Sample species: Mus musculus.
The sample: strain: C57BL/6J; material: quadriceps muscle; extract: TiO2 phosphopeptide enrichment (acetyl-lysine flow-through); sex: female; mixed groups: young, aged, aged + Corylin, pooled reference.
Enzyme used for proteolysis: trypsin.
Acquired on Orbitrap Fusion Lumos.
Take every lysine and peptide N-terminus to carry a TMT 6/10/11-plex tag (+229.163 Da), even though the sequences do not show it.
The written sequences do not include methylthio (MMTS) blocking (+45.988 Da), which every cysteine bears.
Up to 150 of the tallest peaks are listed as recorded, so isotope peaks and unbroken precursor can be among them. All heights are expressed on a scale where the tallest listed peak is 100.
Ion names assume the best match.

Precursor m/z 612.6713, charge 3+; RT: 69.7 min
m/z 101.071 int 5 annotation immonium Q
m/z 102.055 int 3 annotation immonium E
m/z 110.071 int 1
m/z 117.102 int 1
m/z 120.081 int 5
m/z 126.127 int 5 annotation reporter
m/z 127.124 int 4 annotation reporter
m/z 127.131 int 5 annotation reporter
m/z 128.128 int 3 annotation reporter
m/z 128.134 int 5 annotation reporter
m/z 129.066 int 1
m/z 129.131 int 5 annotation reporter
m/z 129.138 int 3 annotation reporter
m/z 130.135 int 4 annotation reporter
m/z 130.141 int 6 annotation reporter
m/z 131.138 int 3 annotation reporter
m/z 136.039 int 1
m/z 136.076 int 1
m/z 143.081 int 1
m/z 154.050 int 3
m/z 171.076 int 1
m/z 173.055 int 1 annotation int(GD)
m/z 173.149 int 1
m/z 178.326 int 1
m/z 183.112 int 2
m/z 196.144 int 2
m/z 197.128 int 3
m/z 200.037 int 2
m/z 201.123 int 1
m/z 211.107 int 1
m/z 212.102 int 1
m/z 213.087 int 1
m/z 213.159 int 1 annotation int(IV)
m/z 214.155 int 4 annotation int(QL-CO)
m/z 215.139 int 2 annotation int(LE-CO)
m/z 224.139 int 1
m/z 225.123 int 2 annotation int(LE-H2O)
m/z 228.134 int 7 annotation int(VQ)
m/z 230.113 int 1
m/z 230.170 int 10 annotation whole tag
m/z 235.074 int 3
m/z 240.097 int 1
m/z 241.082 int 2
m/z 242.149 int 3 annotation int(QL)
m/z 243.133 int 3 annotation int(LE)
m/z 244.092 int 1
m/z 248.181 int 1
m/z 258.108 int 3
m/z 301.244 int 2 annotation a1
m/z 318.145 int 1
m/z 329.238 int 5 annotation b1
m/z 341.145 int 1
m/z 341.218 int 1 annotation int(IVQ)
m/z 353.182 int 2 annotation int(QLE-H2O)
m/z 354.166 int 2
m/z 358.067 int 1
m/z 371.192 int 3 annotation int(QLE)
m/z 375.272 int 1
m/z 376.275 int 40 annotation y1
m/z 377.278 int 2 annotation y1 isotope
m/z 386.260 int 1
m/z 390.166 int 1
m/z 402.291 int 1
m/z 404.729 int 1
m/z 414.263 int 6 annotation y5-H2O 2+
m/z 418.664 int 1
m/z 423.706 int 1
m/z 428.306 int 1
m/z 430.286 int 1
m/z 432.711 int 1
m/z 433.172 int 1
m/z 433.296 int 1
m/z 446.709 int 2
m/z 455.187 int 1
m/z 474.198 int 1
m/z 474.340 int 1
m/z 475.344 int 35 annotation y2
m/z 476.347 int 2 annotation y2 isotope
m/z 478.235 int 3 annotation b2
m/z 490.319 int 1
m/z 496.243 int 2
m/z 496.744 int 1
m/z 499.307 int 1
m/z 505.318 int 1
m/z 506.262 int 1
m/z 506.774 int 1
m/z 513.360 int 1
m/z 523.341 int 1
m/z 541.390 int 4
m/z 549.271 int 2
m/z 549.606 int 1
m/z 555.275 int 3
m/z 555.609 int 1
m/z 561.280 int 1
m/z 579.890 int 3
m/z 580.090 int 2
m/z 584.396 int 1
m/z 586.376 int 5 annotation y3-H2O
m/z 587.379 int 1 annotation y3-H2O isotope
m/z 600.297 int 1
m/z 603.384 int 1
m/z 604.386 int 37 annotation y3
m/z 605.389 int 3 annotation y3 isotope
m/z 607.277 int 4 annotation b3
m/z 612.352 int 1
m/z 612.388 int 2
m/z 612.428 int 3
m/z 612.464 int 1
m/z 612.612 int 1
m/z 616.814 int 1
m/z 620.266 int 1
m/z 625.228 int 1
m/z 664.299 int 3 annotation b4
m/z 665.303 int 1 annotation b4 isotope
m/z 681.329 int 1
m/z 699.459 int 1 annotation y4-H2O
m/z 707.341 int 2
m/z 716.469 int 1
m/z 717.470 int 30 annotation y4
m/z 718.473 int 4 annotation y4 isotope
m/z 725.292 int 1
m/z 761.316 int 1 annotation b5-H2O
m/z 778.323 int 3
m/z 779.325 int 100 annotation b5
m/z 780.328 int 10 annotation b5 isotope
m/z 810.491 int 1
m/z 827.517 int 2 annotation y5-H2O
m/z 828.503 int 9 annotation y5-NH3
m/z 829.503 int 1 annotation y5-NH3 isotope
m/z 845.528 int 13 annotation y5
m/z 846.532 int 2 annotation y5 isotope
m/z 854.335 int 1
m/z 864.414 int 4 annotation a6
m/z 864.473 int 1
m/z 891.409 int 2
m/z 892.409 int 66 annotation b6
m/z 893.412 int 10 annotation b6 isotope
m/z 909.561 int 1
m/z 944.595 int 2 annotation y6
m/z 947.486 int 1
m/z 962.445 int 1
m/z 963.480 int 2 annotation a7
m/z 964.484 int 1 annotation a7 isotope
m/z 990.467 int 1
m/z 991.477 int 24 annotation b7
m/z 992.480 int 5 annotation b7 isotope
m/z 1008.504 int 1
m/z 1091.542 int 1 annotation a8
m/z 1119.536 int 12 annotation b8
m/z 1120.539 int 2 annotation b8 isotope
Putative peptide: VCEGDIVQLEVK
Match confidence: near certain, 99%
Mods: only the fixed ones; Precursor mass error: -1.0 ppm; Share of listed intensity explained: 82%; Backbone bonds with an ion: 11 of 11; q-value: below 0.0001